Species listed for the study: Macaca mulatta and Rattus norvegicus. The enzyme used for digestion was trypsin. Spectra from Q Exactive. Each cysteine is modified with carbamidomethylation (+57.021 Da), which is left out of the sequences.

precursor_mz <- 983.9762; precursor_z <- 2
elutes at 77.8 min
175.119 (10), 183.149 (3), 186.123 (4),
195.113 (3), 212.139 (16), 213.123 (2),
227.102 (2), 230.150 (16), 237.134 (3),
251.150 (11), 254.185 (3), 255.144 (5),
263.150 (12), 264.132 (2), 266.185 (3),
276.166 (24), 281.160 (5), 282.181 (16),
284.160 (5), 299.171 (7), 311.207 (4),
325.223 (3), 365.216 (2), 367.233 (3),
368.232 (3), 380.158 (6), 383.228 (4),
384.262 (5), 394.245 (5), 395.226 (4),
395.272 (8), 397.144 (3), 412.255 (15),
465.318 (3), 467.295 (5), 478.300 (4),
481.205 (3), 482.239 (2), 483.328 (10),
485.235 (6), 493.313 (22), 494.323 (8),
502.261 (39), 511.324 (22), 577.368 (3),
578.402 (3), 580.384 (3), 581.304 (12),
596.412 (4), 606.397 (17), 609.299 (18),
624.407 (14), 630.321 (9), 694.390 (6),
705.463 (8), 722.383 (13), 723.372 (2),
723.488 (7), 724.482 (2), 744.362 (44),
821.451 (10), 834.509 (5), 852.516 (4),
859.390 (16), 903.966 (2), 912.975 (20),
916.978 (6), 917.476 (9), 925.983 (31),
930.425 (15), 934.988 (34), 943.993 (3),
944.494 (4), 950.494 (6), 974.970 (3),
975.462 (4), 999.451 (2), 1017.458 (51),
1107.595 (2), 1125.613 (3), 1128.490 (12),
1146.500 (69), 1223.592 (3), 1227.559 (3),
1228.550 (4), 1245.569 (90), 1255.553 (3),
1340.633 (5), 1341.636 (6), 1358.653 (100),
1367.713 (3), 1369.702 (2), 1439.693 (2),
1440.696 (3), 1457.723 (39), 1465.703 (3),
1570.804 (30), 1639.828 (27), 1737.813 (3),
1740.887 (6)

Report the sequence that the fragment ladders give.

Precursor m/z 983.9762, charge 2+, neutral mass 1965.938 Da.

The y ions, taken from the C-terminus, build up from water plus a proton (19.018):
y1 175.119: +156.101 = R
y2 276.166: +101.047 = T
y4 502.261: +226.095 = a gap that fits E + P (order open)
y5 630.321: +128.060 = Q
y6 744.362: +114.041 = N
y7 859.390: +115.028 = D
y8 930.425: +71.035 = A
y9 1017.458: +87.033 = S
y10 1146.500: +129.042 = E
y11 1245.569: +99.069 = V
y12 1358.653: +113.084 = L/I
y13 1457.723: +99.070 = V
y14 1570.804: +113.081 = L/I
y15 1737.813: +167.009 = S(+79.97)
Subtracting the last y ion from MH+: 229.13 = a gap that fits K + T (order open)

b ions in order from the N-terminus, measured from a proton (1.007):
b2 230.150: +229.143 = a gap that fits K + T (order open)
b3 397.144: +166.994 = S(+79.97)
b5 609.299: +212.155 = a gap that fits L/I + V (order open)
b6 722.383: +113.084 = L/I
b7 821.451: +99.068 = V
b8 950.494: +129.043 = E
b 1223.592: +273.098 = a gap that fits C(+57.02) + L/I, or S + W (order open)
b 1465.703: +242.111 = a gap that fits E + L/I, or N + Q (order open)

Result: {229.143}S(+79.97)LVLVESADNQ{226.095}TR, incomplete where a mass is shown. Read L as L or I.

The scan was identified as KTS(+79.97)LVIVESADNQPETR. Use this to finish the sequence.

The gap of 229.143 is KT, calculated 229.143.
The gap of 226.095 is PE, calculated 226.095.
The peptide's calculated mass is 1965.941 Da.

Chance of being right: 98%
Fragment ions: [(175.119, "y1"), (212.139, "b2-H2O"), (213.123, "b2-NH3"), (227.102, "internal-PE"), (230.150, "b2"), (276.166, "y2"), (299.171, "b3-H3PO4"), (380.158, "internal-S(+79.97)LV"), (397.144, "b3"), (412.255, "b4-H3PO4"), (481.205, "internal-TS(+79.97)LV"), (485.235, "y4-NH3"), (502.261, "y4"), (511.324, "b5-H3PO4"), (581.304, "a5"), (609.299, "b5"), (624.407, "b6-H3PO4"), (630.321, "y5"), (694.390, "a6"), (722.383, "b6"), (744.362, "y6"), (821.451, "b7"), (852.516, "b8-H3PO4"), (859.390, "y7"), (930.425, "y8"), (934.988, "precursor-H3PO4²⁺"), (950.494, "b8"), (974.970, "precursor-H2O²⁺"), (975.462, "precursor-NH3²⁺"), (999.451, "y9-H2O"), (1017.458, "y9"), (1125.613, "b11-H3PO4"), (1128.490, "y10-H2O"), (1146.500, "y10"), (1223.592, "b11"), (1227.559, "y11-H2O"), (1228.550, "y11-NH3"), (1245.569, "y11"), (1340.633, "y12-H2O"), (1341.636, "y12-NH3"), (1358.653, "y12"), (1367.713, "b13-H3PO4"), (1440.696, "y13-NH3"), (1457.723, "y13"), (1465.703, "b13"), (1570.804, "y14"), (1639.828, "y15-H3PO4"), (1737.813, "y15"), (1740.887, "y16-H3PO4")]